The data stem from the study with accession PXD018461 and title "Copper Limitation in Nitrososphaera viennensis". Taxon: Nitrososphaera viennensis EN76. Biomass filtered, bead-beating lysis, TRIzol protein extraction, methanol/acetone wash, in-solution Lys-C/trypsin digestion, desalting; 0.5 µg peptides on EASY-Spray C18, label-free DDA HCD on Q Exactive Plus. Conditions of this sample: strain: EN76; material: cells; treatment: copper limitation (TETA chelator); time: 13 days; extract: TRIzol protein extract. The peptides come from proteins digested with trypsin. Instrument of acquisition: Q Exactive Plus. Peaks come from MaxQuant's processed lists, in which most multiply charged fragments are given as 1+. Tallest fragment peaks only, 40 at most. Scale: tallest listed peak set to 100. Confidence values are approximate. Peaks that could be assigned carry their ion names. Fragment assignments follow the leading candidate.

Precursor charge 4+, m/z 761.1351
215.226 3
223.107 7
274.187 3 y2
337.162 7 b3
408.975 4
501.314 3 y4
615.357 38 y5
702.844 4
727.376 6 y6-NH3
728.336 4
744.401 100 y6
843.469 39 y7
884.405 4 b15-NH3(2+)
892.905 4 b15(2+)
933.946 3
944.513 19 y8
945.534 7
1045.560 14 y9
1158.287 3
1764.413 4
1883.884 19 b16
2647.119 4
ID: AQHEAEVKELMHYMSVLTTVENNLVR [0.90]
Mods: none
Elemental formula: C131H213N37O42S2
Monoisotopic mass: 3040.5110 Da
Explained intensity: 86%
Bond coverage: 10 of 25
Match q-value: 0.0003
From protein: Putative Ferritin superfamily protein (NVIE_011780, A0A060HPF4)
Location: 20-45
Measured neutral mass: 3040.511 Da